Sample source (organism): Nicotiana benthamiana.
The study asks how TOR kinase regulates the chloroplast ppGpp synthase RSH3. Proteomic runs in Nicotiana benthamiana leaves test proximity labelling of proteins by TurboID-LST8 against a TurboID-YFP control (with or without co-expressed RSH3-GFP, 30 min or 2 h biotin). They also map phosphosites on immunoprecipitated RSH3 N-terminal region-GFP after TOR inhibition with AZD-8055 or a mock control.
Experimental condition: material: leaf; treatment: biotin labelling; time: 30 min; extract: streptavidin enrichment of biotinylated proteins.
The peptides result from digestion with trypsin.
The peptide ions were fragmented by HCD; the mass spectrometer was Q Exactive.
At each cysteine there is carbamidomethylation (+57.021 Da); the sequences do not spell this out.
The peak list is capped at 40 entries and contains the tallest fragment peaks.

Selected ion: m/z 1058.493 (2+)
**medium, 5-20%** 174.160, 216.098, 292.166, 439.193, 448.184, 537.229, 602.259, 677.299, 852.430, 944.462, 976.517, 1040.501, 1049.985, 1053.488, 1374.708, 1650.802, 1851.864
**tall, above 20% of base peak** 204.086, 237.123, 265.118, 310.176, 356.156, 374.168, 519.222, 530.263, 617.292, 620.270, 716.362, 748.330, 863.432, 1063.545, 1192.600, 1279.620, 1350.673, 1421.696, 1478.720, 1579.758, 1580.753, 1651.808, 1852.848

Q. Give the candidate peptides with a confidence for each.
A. YTGGSATGAASESLFVSGYKY, 99%

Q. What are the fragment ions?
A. 1478.720 is y14 | 617.292 is y5 | 1279.620 is y11 | 1580.753 is y15+i | 1579.758 is y15 | 1350.673 is y12 | 863.432 is y7 | 310.176 is y2 | 1421.696 is y13 | 1651.808 is y16+i | 716.362 is y6 | 1063.545 is y9 | 748.330 is b9-H2O | 237.123 is a2 | 1192.600 is y10 | 519.222 is b6-H2O | 530.263 is y4 | 265.118 is b2 | 620.270 is b7-H2O | 1650.802 is y16 | 677.299 is b8-H2O | 976.517 is y8 | 537.229 is b6 | 448.184 is b5-H2O | 216.098 is int(TGG) | 1851.864 is y19 | 1049.985 is precursor-NH3^2 | 292.166 is y2-H2O

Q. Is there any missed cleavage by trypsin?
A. Missed sites: 1, after K20.